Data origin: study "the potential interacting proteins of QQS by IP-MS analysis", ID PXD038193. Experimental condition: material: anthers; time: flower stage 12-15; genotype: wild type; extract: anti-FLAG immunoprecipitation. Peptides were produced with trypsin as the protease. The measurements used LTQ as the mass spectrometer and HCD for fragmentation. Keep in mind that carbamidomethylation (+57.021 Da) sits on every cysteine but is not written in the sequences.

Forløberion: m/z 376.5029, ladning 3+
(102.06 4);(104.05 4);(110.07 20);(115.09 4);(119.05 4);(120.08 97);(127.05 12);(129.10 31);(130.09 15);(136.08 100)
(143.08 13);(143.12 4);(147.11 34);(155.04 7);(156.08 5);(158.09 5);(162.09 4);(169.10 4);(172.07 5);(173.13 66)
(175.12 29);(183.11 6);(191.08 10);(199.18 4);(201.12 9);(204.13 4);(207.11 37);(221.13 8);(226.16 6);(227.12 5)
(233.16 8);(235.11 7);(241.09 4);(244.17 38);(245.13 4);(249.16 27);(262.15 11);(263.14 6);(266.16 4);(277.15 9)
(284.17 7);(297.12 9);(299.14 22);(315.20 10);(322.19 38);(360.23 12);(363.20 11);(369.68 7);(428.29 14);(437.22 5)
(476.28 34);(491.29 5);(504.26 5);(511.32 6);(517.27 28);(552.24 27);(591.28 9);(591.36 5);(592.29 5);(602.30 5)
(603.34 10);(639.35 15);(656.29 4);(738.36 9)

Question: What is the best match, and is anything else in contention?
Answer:
1. GNSMFSGYHK | 99%

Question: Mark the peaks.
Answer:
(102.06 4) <unknown>;(104.05 4) <imm. M>;(110.07 20) <imm. H>;(115.09 4) <unknown>;(119.05 4) <unknown>;(120.08 97) <imm. F>;(127.05 12) <unknown>;(129.10 31) <y1-H2O>;(130.09 15) <y1-NH3>;(136.08 100) <imm. Y>
(143.08 13) <unknown>;(143.12 4) <unknown>;(147.11 34) <y1>;(155.04 7) <b2-NH3>;(156.08 5) <unknown>;(158.09 5) <unknown>;(162.09 4) <unknown>;(169.10 4) <unknown>;(172.07 5) <b2>;(173.13 66) <unknown>
(175.12 29) <unknown>;(183.11 6) <unknown>;(191.08 10) <unknown>;(199.18 4) <unknown>;(201.12 9) <unknown>;(204.13 4) <unknown>;(207.11 37) <unknown>;(221.13 8) <unknown>;(226.16 6) <unknown>;(227.12 5) <unknown>
(233.16 8) <unknown>;(235.11 7) <unknown>;(241.09 4) <b3-H2O>;(244.17 38) <unknown>;(245.13 4) <unknown>;(249.16 27) <unknown>;(262.15 11) <unknown>;(263.14 6) <unknown>;(266.16 4) <y2-H2O>;(277.15 9) <unknown>
(284.17 7) <y2>;(297.12 9) <unknown>;(299.14 22) <unknown>;(315.20 10) <unknown>;(322.19 38) <unknown>;(360.23 12) <unknown>;(363.20 11) <unknown>;(369.68 7) <y6²⁺>;(428.29 14) <unknown>;(437.22 5) <unknown>
(476.28 34) <unknown>;(491.29 5) <unknown>;(504.26 5) <y4>;(511.32 6) <unknown>;(517.27 28) <unknown>;(552.24 27) <unknown>;(591.28 9) <y5>;(591.36 5) <unknown>;(592.29 5) <unknown>;(602.30 5) <unknown>
(603.34 10) <unknown>;(639.35 15) <unknown>;(656.29 4) <unknown>;(738.36 9) <y6>

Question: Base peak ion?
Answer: m/z 136.08 = imm. Y; the immonium ion of tyrosine.

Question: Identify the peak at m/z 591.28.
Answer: m/z 591.28 is labelled y5, which refers to the last 5 residues (SGYHK), charge 1+.

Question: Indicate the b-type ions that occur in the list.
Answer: b2.